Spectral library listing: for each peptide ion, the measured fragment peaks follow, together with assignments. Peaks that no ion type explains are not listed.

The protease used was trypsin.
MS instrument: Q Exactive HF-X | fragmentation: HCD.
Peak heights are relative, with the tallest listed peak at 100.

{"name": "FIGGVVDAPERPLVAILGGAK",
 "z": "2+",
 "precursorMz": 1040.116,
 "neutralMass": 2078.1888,
 "peakList": [[120.08, 22, "Imm-F"], [129.10, 21, "y_1-H2O"], [130.09, 11, "y_1-NH3"], [147.11, 23, "y_1"], [218.15, 22, "y_2"], [233.17, 35, "a_2"], [261.16, 17, "b_2"], [275.17, 33, "y_3"], [318.18, 10, "b_3"], [332.20, 72, "y_4"], [375.21, 13, "b_4"], [445.28, 58, "y_5"], [474.28, 26, "b_5"], [558.37, 17, "y_6"], [573.35, 12, "b_6"], [629.41, 21, "y_7"], [688.38, 34, "b_7"], [696.43, 100, "y_14++"], [753.95, 9, "y_15++"], [759.42, 12, "b_8"], [761.43, 21, "b_15++"], [803.48, 18, "y_16++"], [910.04, 43, "y_19++"], [938.62, 11, "y_10"], [1031.11, 16, "parent-H2O++"], [1094.72, 12, "y_11"], [1303.79, 9, "y_13-NH3"], [1320.82, 35, "y_13"], [1391.86, 42, "y_14"], [1450.81, 13, "b_14"], [1506.89, 20, "y_15"], [1521.86, 13, "b_15"], [1605.95, 17, "y_16"], [1634.95, 18, "b_16"], [1748.04, 17, "b_17"]]}
ID confidence: 0.99

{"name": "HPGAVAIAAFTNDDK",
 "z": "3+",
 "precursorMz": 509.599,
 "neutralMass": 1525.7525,
 "peakList": [[110.07, 11, "Imm-H"], [120.08, 70, "Imm-F"], [129.10, 23, "y_1-H2O"], [130.09, 9, "y_1-NH3"], [147.11, 15, "y_1"], [235.12, 34, "b_2"], [262.14, 23, "y_2"], [325.19, 9, "int. PGAV"], [359.21, 10, "b_8++"], [377.17, 12, "y_3"], [396.23, 17, "int. PGAVA"], [462.25, 20, "b_5"], [491.21, 27, "y_4"], [533.29, 100, "b_6"], [592.26, 53, "y_5"], [628.37, 9, "b_7-H2O"], [646.37, 62, "b_7"], [717.41, 29, "b_8"], [739.33, 55, "y_6"], [788.45, 17, "b_9"], [810.38, 40, "y_7"], [881.41, 27, "y_8"]]}
ID confidence: 0.99

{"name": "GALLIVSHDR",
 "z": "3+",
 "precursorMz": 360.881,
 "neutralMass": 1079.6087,
 "peakList": [[101.07, 52, "a_2"], [110.07, 8, "Imm-H"], [129.07, 25, "b_2"], [158.09, 6, "y_1-NH3"], [175.12, 51, "y_1"], [214.11, 7, "y_3++"], [242.15, 13, "b_3"], [257.63, 15, "y_4++"], [290.15, 7, "y_2"], [307.16, 25, "y_5++"], [363.70, 24, "y_6++"], [420.25, 13, "y_7++"], [427.21, 11, "y_3"], [514.24, 85, "y_4"], [613.31, 100, "y_5"], [726.40, 41, "y_6"]]}
ID confidence: 0.99

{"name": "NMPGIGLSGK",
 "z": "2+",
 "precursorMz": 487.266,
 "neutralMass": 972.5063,
 "peakList": [[104.05, 12, "Imm-M"], [129.10, 54, "y_1-H2O"], [130.09, 19, "y_1-NH3"], [147.11, 65, "y_1"], [187.11, 5, "y_2-NH3"], [204.14, 5, "y_2"], [218.10, 60, "a_2"], [228.14, 4, "int. GIG"], [229.07, 3, "b_2-NH3"], [246.09, 13, "b_2"], [268.17, 5, "int. PGI"], [291.17, 9, "y_3"], [325.19, 8, "int. PGIG"], [341.22, 44, "int. GIGL"], [364.72, 52, "y_8++"], [438.28, 7, "int. PGIGL"], [461.28, 17, "y_5"], [574.37, 7, "y_6"], [631.39, 21, "y_7"], [710.43, 7, "y_8-H2O"], [728.44, 100, "y_8"]]}
ID confidence: 0.99

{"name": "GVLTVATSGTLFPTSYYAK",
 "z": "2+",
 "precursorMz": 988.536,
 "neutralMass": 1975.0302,
 "peakList": [[129.10, 14, "a_2"], [130.09, 5, "y_1-NH3"], [147.11, 12, "y_1"], [157.10, 13, "b_2"], [197.13, 8, "int. LT-H2O"], [201.13, 9, "y_2-NH3"], [215.14, 14, "int. LT"], [218.15, 10, "y_2"], [270.18, 21, "b_3"], [272.16, 5, "int. TVA"], [353.22, 58, "b_4-H2O"], [371.23, 32, "b_4"], [381.22, 20, "y_3"], [452.29, 42, "b_5-H2O"], [513.35, 5, "a_6"], [523.33, 19, "b_6-H2O"], [541.34, 8, "b_6"], [544.28, 12, "y_4"], [624.38, 11, "b_7-H2O"], [631.32, 12, "y_5"], [683.31, 5, "int. PTSYYA"], [711.41, 8, "b_8-H2O"], [745.38, 5, "y_14-NH3++"], [829.42, 100, "y_7"], [869.49, 7, "b_10-H2O"], [976.49, 55, "y_8"], [1089.58, 19, "y_9"], [1190.62, 15, "y_10"], [1247.65, 45, "y_11"], [1334.68, 37, "y_12"], [1417.72, 5, "y_13-H2O"], [1435.73, 37, "y_13"], [1488.76, 10, "y_14-H2O"], [1506.77, 44, "y_14"], [1605.84, 10, "y_15"]]}
ID confidence: 0.99

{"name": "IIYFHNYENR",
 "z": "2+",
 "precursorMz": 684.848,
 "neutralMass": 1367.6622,
 "peakList": [[102.06, 6, "Imm-E"], [110.07, 7, "Imm-H"], [120.08, 6, "Imm-F"], [136.08, 100, "Imm-Y"], [199.18, 22, "a_2"], [227.18, 16, "b_2"], [289.17, 6, "y_2"], [390.24, 6, "b_3"], [416.69, 14, "y_6++"], [490.23, 8, "y_7++"], [571.76, 15, "y_8++"], [628.31, 7, "y_9++"], [695.32, 12, "y_5"], [832.38, 15, "y_6"], [979.45, 11, "y_7"], [1142.51, 17, "y_8"]]}
ID confidence: 0.99